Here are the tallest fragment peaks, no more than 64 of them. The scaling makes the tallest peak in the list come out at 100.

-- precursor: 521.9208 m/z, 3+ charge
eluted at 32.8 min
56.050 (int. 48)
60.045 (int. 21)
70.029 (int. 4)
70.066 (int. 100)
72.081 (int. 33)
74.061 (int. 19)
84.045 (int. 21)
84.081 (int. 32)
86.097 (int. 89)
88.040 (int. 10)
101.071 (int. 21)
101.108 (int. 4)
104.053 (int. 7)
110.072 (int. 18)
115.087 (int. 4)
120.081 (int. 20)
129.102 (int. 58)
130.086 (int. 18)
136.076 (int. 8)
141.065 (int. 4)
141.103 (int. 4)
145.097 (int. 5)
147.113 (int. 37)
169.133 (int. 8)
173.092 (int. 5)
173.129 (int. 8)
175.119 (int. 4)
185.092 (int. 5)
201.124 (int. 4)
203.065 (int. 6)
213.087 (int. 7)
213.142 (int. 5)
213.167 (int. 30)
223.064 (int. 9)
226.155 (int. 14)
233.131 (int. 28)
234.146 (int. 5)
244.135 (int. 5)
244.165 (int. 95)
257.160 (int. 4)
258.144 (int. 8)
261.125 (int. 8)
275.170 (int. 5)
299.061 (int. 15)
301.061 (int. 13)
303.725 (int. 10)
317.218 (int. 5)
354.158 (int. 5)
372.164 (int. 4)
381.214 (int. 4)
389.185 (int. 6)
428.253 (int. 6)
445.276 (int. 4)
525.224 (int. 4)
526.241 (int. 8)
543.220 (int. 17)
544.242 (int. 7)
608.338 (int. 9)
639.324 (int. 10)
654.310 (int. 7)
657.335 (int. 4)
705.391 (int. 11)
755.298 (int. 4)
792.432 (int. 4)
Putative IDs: {"QGMKDPDSPYQGLK": "90%"}
Chemical formula: C67H106N18O23S
Theoretical neutral mass: 1562.7399 Da
Intensity explained: 51%
Backbone bonds with an ion: 6 of 13
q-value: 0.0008
Observed mass: 1562.741 Da
Stretches of unproven order: Q1-D7, G12-L13
Fragment annotation:
ion	m/z
y1	147.113
y1(2+)	74.061
y3	317.218
y4	445.276
y5	608.338
y6	705.391
y7	792.432
y1-18	129.102
y1-17	130.086
y4-17	428.253
b5-17	543.220
b7-17	755.298
a1	101.071
PYQ internal	389.185
Imm-S	60.045
Imm-P	70.066
Imm-Q-17	84.045
Imm-K-17	84.081
Imm-L/I	86.097
Imm-D	88.040
Imm-K	101.108
Imm-M	104.053
Imm-Y	136.076

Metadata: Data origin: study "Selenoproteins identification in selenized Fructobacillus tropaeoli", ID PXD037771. Material from Fructobacillus tropaeoli was analysed. Recorded for this sample: strain: CRL 2034; material: cell-free extract; medium: MRSf; time: 24 h growth; extract: size-exclusion chromatography selenium peak fraction, trypsin digest. Proteolysis: trypsin. Acquired on Q Exactive HF with HCD.